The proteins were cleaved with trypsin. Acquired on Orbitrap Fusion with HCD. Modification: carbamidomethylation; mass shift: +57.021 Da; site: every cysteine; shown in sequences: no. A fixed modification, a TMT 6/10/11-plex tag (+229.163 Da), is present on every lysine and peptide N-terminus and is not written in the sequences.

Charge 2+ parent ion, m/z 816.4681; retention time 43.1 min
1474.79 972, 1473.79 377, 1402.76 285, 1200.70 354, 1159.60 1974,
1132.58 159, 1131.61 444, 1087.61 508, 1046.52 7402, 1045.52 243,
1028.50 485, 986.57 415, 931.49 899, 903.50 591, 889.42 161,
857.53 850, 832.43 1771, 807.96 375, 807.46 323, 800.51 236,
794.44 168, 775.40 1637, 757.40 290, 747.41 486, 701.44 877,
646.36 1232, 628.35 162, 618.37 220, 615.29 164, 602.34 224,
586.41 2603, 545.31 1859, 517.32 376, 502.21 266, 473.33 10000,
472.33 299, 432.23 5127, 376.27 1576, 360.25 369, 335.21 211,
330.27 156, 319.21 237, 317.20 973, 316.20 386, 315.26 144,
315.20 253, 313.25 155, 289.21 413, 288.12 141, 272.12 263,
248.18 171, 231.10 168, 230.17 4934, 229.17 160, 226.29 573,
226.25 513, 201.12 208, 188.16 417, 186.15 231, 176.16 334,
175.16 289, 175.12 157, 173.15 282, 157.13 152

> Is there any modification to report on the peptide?
Nope.

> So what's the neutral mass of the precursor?
1630.922 Da [(m/z − 1.00728) × 2].

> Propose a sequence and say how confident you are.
{"SDITEGVDIPK": "firm"}

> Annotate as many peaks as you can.
y2 473.33; b8 1046.52; b2 432.23; tag ion 230.17; y3 586.41; b9 1159.60; b3 545.31; b6 832.43; b5 775.40; y1 376.27; b4 646.36; b1 317.20; b7 931.49; y4 701.44; y6 857.53; a7 903.50; y8 1087.61; a5 747.41; b8-H2O 1028.50; a9 1131.61; y7 986.57; a1 289.21; a3 517.32; p-H2O^2+ isotope 807.96; y9 1200.70; p-H2O^2+ 807.46; b5-H2O 757.40; int(GVD) 272.12; y5 800.51; a4 618.37; int(TE) 231.10; b4-H2O 628.35; int(TEG) 288.12

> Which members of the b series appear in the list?
b1, b2, b3, b4, b5, b6, b7, b8 and b9.

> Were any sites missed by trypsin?
No site was missed.